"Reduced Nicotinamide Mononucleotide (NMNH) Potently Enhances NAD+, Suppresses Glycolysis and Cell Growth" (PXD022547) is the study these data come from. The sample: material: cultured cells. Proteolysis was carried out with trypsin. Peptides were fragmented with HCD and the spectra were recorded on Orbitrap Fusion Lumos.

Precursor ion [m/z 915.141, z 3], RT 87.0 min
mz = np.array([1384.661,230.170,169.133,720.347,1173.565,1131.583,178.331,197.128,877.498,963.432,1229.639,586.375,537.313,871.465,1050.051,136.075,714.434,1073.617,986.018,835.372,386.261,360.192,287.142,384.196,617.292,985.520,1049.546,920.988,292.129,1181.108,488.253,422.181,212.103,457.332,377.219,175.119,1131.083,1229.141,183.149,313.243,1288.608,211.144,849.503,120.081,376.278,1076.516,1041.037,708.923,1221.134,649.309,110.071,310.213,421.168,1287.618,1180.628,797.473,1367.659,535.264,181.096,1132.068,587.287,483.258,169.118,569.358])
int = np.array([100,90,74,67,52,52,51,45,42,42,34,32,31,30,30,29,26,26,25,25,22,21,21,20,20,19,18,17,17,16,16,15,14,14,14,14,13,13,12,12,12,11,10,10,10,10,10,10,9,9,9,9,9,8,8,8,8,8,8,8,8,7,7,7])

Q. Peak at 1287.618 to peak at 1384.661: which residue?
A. gap=97.043; residue=proline (P); residue mass=97.053

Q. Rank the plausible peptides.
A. [+42.0106]-MLPVYQEVK[+229.1629]PNPLQDANLC[+57.0215]SR [99%]

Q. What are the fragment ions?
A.
175.12,y1
422.18,y3
535.26,y4
649.31,y5
720.35,y6
835.37,y7
963.43,y8
1076.52,y9
1173.57,y10
587.29,y10++
1287.62,y11
1384.66,y12
871.47,y13++
985.52,y15++
1049.55,y16++
1131.08,y17++
1229.14,y19++
287.14,b2
384.20,b3
483.26,b4
1041.04,y16-NH3++
310.21,internal LPV
360.19,internal PVY
488.25,internal PVYQ
569.36,internal K[+229.1629]PN
586.38,internal EVK[+229.1629]
617.29,internal PVYQE
714.43,internal QEVK[+229.1629]
136.08,imm. Y
230.17,tag ion
986.02,y15++ iso1
1050.05,y16++ iso1
1229.64,y19++ iso1

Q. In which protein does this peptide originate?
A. ATP-binding cassette sub-family C member 4 (ABCC4, O15439), residues 1 to 21.

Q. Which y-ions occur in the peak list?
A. y1, y3, y4, y5, y6, y7, y8, y9, y10, y11, y12, y13, y15, y16, y17 and y19.

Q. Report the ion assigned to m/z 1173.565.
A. mz=1173.565; ion=y10; description=the last 10 residues (PLQDANLCSR), charge 1+